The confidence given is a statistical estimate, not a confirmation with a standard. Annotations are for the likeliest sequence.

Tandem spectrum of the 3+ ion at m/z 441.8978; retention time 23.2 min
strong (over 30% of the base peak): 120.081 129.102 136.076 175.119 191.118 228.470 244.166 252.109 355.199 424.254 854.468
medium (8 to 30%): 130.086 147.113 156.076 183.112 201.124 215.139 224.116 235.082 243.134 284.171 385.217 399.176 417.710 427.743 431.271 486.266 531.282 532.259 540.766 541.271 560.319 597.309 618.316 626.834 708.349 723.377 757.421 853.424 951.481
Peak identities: 120.081 Imm-F | 129.102 y(1)-H2O | 854.468 y(8) | 191.118 a(2) | 486.266 y(4) | 147.113 y(1) | 130.086 y(1)-NH3 | 284.171 y(2) | 399.176 int FNH | 626.834 y(11)++ | 757.421 y(7) | 618.316 y(11)-NH3++ | 385.217 y(3) | 427.743 y(8)++
Top hit: AFNHPSALTTHK - very strong, 99%
Mods: none
Molecular formula: C59H90N18O17
Calculated monoisotopic mass: 1322.6731 Da
Precursor mass error: -1.2 ppm
Bonds covered: 7 of 11
Protein: Zinc finger protein 714 (ZNF714, Q96N38)
Location: 264-275
Organism: Homo sapiens
Residues the ladder does not order: F2-H4, S6-L8

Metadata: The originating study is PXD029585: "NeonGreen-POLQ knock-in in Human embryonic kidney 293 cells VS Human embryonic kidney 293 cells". The sample was prepared from Homo sapiens. Conditions of this sample: strain: HEK-293T; material: nuclear extract; extract: mNeonGreen-Trap immunoprecipitation. Proteins were digested with trypsin. MS instrument: Orbitrap Exploris 480 | fragmentation: HCD.